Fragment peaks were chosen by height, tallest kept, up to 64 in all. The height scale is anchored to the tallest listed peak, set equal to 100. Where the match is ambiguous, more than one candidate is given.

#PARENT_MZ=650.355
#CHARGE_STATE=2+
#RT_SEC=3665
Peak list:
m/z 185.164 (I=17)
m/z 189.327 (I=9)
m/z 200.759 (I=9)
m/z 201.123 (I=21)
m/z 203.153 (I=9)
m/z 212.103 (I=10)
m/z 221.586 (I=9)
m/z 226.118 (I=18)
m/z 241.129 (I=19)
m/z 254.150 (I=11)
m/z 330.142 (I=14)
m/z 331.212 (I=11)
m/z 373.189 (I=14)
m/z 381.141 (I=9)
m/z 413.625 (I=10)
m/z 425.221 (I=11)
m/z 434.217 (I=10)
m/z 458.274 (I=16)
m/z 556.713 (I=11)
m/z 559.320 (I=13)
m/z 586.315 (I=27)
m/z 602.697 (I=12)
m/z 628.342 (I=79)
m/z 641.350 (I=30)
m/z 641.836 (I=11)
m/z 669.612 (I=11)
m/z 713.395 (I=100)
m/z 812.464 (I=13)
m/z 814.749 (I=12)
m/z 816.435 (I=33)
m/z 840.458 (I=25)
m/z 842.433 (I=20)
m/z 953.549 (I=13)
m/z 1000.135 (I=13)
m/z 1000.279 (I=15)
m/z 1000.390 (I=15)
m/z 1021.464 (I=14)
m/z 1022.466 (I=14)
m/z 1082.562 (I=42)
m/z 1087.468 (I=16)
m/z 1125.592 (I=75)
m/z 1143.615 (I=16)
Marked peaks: 559.320 (y5), 713.395 (y7 +PG), 842.433 (y8 +E), 201.123 (b2 +TV), 458.274 (b4 +TR), 840.458 (b8), 953.549 (b9 +L), 1125.592 (b11 +GD), 330.142 (y3-NH3), 1082.562 (y10-NH3), 812.464 (a8), 641.350 (precursor-H2O^2), 641.836 (precursor-NH3^2), 254.150 (internal PGV)
Candidates, best first:
- TVTREPGVLGDR [very high]
Chemical formula: C54H94N18O19 | Calculated mass: 1298.6943 Da | Intensity explained: 47% | Bond coverage: 7 of 11 | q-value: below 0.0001 | From protein: DUF4292 domain-containing protein (CT1212, Q8KD43) | Position in protein: 41-52 | Species: Chlorobaculum tepidum | Measured neutral mass: 1298.695 Da | Residues whose order the peaks leave open: T1-V2, T3-R4, P6-G7, G10-D11

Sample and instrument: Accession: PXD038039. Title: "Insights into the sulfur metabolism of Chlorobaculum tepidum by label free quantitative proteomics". This sample is of Chlorobaculum tepidum TLS origin. Sample conditions: material: whole cell lysate; time: 40 hours post incubation. The digestion used trypsin. Fragmented using HCD.